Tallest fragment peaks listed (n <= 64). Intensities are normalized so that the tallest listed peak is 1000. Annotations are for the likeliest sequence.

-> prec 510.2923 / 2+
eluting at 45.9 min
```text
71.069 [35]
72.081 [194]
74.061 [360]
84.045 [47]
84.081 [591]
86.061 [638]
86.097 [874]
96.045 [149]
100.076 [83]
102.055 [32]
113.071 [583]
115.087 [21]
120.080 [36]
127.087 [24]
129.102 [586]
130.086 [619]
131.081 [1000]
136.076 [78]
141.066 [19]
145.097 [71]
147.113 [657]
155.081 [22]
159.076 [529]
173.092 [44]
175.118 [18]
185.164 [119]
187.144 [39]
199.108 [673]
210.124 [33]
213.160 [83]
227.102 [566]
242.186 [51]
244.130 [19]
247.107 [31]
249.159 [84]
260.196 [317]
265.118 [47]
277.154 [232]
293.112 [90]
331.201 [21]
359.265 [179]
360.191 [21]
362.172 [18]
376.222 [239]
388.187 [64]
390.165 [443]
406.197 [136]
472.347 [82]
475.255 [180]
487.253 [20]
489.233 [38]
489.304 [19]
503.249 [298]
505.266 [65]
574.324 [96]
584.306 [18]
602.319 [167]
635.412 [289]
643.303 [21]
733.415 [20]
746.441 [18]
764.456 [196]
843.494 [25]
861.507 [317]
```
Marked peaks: y1 at 147.113, y2 at 260.196, y3 at 359.265, y4 at 472.347, y5 at 635.412, y6 at 764.456, y7 at 861.507, b2 at 159.076, y1-18 at 129.102, y1-17 at 130.086, y2-18 at 242.186, y6-18 at 746.441, y7-18 at 843.494, b2-18 at 141.066, b6-18 at 643.303, a2 at 131.081, IV-28 internal at 185.164, TP internal at 199.108, IV internal at 213.160, PE internal at 227.102, YI-28 internal at 249.159, EY-28 internal at 265.118, YI internal at 277.154, EY internal at 293.112, YIV internal at 376.222, EYI-18 internal at 388.187, PEY internal at 390.165, EYI internal at 406.197, YIVI internal at 489.304, PEYI internal at 503.249, EYIV internal at 505.266, PEYIV internal at 602.319, imm. V at 72.081, imm. T at 74.061, imm. E-18 at 84.045, imm. K-17 at 84.081, imm. L/I at 86.097, imm. E at 102.055, imm. Y at 136.076
Shortlist: {"GTPEYIVIK": "99%"}
PTMs: none
Formula: C48H78N10O14
Matched intensity: 82%
Bond coverage: 7 of 8
Protein match: Transcription attenuation protein MtrB (mtrB, A0A0B6ALZ0)
Protein's organism: Priestia megaterium
Order not fixed by the main ion series: G1-T2

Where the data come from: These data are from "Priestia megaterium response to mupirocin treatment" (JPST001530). Sample species: Priestia megaterium NBRC 15308 = ATCC 14581. Proteomic analysis of Priestia megaterium cells on a Q Exactive mass spectrometer. Sample conditions: strain: NBRC 15308 (ATCC 14581). Digested with trypsin. MS instrument: Q Exactive.